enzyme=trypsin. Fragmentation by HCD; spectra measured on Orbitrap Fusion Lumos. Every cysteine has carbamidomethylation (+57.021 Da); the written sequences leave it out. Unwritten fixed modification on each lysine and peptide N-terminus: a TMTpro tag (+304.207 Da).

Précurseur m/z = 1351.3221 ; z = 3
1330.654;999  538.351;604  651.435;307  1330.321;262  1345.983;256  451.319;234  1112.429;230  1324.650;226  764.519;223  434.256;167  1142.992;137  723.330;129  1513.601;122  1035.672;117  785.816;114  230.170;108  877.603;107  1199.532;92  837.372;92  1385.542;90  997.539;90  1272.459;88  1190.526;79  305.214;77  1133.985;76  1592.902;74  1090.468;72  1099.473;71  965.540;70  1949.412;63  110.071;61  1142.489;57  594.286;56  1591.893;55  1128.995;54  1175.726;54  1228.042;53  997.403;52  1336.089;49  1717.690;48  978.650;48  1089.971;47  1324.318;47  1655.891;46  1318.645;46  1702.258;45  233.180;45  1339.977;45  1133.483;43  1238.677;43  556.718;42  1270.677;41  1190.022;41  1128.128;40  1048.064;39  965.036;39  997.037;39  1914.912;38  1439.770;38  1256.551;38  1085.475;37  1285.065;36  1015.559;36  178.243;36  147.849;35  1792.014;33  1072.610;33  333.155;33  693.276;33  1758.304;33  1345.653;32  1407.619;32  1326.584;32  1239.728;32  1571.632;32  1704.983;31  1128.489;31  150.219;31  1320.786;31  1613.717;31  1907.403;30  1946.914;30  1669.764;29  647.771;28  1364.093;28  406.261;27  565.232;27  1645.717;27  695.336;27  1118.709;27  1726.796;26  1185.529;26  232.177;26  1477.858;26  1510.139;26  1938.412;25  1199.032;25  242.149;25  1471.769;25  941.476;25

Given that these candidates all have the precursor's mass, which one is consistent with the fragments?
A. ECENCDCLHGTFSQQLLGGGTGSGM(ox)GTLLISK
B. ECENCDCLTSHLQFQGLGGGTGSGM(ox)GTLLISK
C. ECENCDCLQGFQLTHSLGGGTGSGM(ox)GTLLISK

C, namely ECENCDCLQGFQLTHSLGGGTGSGM(ox)GTLLISK.

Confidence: 99%
Fragment annotation: {"110.071": "immonium H", "242.149": "internal LQ", "305.214": "whole tag", "333.155": "internal QGF", "406.261": "a1", "434.256": "b1", "451.319": "y1", "538.351": "y2", "594.286": "b2", "651.435": "y3", "695.336": "a3", "723.330": "b3", "764.519": "y4", "837.372": "b4", "877.603": "y5", "965.036": "y18-CH4SO++", "965.540": "y18-CH4SO++ isotope", "978.650": "y6", "997.037": "y18++", "997.403": "b5", "997.539": "y18++ isotope", "1035.672": "y7", "1089.971": "b15-H2O++", "1090.468": "b15-NH3++", "1112.429": "b6", "1118.709": "y8-CH4SO", "1133.483": "b16-H2O++", "1133.985": "b16-NH3++", "1142.489": "b16++", "1142.992": "b16++ isotope", "1175.726": "y9-CH4SO", "1190.022": "b17-H2O++", "1190.526": "b17-NH3++", "1199.032": "b17++", "1239.728": "y9", "1272.459": "b7", "1326.584": "b21-NH3++", "1345.653": "precursor-NH3+++", "1385.542": "b8", "1477.858": "y13-CH4SO", "1513.601": "b9", "1591.893": "y15-CH4SO", "1592.902": "y15-CH4SO isotope", "1655.891": "y15", "1704.983": "y16-CH4SO", "1717.690": "b11", "1792.014": "y17-CH4SO"}